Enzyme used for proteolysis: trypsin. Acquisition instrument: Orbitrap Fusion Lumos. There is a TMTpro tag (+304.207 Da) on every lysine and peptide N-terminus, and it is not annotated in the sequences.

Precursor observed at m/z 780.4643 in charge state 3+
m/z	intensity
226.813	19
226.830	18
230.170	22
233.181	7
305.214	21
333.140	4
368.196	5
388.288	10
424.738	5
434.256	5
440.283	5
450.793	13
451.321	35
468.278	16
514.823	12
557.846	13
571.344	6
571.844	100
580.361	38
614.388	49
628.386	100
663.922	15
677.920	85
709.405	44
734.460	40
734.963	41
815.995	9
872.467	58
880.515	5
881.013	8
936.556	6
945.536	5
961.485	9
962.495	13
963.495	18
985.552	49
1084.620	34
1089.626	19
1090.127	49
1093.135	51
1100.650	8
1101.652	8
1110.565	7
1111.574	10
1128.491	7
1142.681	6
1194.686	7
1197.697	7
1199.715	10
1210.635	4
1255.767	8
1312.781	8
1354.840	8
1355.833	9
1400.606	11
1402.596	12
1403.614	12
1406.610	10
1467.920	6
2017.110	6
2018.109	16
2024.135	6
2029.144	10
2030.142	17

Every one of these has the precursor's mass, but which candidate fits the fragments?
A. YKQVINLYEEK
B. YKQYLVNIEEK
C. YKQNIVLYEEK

Answer C: YKQNIVLYEEK.

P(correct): 99%
Assignments:
451.321: y1
580.361: y2
709.405: y3
872.467: y4
985.552: y5
1084.620: y6
1197.697: y7
936.556: y10++
468.278: b1
450.793: b2++
514.823: b3++
1142.681: b4
571.844: b4++
1255.767: b5
628.386: b5++
1354.840: b6
677.920: b6++
1467.920: b7
734.460: b7++
815.995: b8++
880.515: b9++
440.283: a1
305.214: cleaved tag
734.963: b7++ isotope
881.013: b9++ isotope
1355.833: b6 isotope